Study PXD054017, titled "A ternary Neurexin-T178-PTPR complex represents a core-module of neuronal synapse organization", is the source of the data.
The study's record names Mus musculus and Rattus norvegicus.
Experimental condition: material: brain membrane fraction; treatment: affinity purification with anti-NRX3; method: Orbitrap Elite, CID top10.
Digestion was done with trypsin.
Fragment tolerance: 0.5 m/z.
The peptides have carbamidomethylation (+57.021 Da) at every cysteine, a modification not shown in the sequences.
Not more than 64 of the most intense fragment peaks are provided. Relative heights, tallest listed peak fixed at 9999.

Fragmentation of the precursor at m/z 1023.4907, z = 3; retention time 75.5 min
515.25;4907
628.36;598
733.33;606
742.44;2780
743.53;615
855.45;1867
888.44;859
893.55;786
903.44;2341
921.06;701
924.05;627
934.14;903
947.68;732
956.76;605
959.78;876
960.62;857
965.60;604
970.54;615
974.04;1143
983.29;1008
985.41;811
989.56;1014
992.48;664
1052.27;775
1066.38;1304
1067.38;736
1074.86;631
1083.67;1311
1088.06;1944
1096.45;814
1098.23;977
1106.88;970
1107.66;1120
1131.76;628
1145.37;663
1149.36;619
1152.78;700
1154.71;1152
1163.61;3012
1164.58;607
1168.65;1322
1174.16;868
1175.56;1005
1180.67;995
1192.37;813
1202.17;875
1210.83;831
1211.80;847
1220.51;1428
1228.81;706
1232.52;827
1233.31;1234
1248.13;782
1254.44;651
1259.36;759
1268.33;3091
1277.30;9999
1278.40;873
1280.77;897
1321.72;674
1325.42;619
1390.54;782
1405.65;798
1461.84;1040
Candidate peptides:
1. RTPFTASGESEILDLEGDMYLGGLPENR via the M+1 peak: 45%
Neutral mass: 3067.450 Da (M+1 peak)
Annotated peaks:
515.25;4907 = y4
628.36;598 = y5
733.33;606 = unknown
742.44;2780 = y7
743.53;615 = y7 isotope
855.45;1867 = y8
888.44;859 = unknown
893.55;786 = b17-18^2+
903.44;2341 = unknown
921.06;701 = unknown
924.05;627 = unknown
934.14;903 = unknown
947.68;732 = unknown
956.76;605 = unknown
959.78;876 = b18^2+
960.62;857 = unknown
965.60;604 = unknown
970.54;615 = unknown
974.04;1143 = unknown
983.29;1008 = unknown
985.41;811 = unknown
989.56;1014 = unknown
992.48;664 = unknown
1052.27;775 = unknown
1066.38;1304 = unknown
1067.38;736 = unknown
1074.86;631 = unknown
1083.67;1311 = unknown
1088.06;1944 = unknown
1096.45;814 = unknown
1098.23;977 = b20-18^2+
1106.88;970 = b20^2+
1107.66;1120 = unknown
1131.76;628 = unknown
1145.37;663 = unknown
1149.36;619 = unknown
1152.78;700 = unknown
1154.71;1152 = unknown
1163.61;3012 = b11 or b21^2+
1164.58;607 = unknown
1168.65;1322 = unknown
1174.16;868 = unknown
1175.56;1005 = unknown
1180.67;995 = unknown
1192.37;813 = b22^2+
1202.17;875 = unknown
1210.83;831 = unknown
1211.80;847 = b23-18^2+
1220.51;1428 = b23^2+
1228.81;706 = unknown
1232.52;827 = unknown
1233.31;1234 = y23^2+
1248.13;782 = unknown
1254.44;651 = unknown
1259.36;759 = unknown
1268.33;3091 = b24-18^2+
1277.30;9999 = b24^2+
1278.40;873 = unknown
1280.77;897 = unknown
1321.72;674 = y12
1325.42;619 = unknown
1390.54;782 = unknown
1405.65;798 = y26^2+
1461.84;1040 = unknown